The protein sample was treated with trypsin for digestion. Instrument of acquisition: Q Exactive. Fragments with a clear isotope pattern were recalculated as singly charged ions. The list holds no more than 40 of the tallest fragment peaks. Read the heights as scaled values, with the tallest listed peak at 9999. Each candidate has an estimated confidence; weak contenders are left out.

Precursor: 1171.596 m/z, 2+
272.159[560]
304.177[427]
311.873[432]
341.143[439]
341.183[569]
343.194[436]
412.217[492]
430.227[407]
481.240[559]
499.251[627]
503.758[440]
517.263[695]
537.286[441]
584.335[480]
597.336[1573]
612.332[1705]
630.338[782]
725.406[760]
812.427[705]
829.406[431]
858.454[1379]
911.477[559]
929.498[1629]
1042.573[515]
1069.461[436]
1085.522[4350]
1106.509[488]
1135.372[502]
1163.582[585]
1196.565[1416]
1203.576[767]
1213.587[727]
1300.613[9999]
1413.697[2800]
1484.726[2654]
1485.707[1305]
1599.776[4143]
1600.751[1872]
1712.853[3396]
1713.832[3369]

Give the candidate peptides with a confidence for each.
- TGIASSILDAISQGSESQHALEK (confidence 99%)

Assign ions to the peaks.
| m/z | ion |
|---|---|
| 272.159 | b3 |
| 343.194 | b4 |
| 412.217 | b5-H2O |
| 430.227 | b5 |
| 499.251 | b6-H2O |
| 517.263 | b6 |
| 597.336 | y5 |
| 612.332 | b7-H2O |
| 630.338 | b7 |
| 725.406 | y6 |
| 812.427 | y7 |
| 858.454 | b9 |
| 911.477 | b10-H2O |
| 929.498 | b10 |
| 1042.573 | b11 |
| 1085.522 | y10 |
| 1196.565 | y11-NH3 |
| 1213.587 | y11 |
| 1300.613 | y12 |
| 1413.697 | y13 |
| 1484.726 | y14 |
| 1599.776 | y15 |
| 1600.751 | b17-NH3 |
| 1712.853 | y16 |

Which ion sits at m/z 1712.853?
m/z 1712.853 = y16; the last 16 residues (LDAISQGSESQHALEK), charge 1+.

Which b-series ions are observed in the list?
b3, b4, b5, b6, b7, b9, b10 and b11.